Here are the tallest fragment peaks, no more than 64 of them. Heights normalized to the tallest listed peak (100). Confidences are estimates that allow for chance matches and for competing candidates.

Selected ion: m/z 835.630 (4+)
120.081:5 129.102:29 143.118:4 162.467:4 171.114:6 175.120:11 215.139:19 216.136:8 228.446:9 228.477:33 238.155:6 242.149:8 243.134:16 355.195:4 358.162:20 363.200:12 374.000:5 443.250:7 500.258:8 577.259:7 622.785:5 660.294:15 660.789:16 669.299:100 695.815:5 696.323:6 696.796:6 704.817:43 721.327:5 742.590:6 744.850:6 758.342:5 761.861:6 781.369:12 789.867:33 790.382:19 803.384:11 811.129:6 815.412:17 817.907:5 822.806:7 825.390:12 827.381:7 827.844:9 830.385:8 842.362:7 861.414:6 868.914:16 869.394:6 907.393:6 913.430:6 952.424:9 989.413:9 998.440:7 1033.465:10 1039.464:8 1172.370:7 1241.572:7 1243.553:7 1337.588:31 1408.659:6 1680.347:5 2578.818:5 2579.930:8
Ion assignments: 175.120 y1 | 363.200 y3 | 500.258 y4 | 781.369 y7 | 952.424 y9 | 1039.464 y10 | 577.259 y11++ | 1337.588 y13 | 669.299 y13++ | 1408.659 y14 | 704.817 y14++ | 789.867 y16++ | 825.390 y17++ | 868.914 y18++ | 998.440 y21++ | 842.362 y26+++ | 243.134 b2 | 358.162 b3 | 815.412 b7 | 1243.553 b11 | 660.294 y13-H2O++ | 660.789 y13-NH3++ | 695.815 y14-H2O++ | 721.327 b13-H2O++ | 215.139 a2 | 143.118 internal GL-CO | 171.114 internal GL | 242.149 internal AGL | 355.195 internal KEP
Best match: LEDISKEPSDETDGSSAGLAPSNSGNSGHHSTR - secure, 99%
Calculated monoisotopic mass: 3338.4883 Da
Matched intensity: 61%
Bonds covered: 17 of 32
Precursor neutral mass: 3338.491 Da
Order not shown by the fragments: L1-E2, I4-E7, P8-E11, D13-S15, G18-L19, P21-S22, G25-N26, S27-H29, S31-T32

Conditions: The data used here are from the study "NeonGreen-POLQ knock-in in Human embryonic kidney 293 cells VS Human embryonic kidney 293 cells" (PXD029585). Origin (species): Homo sapiens. Conditions of this sample: strain: HEK-293T; material: nuclear extract; extract: mNeonGreen-Trap immunoprecipitation. Digest: trypsin. Spectra from Orbitrap Exploris 480, fragmentation method HCD.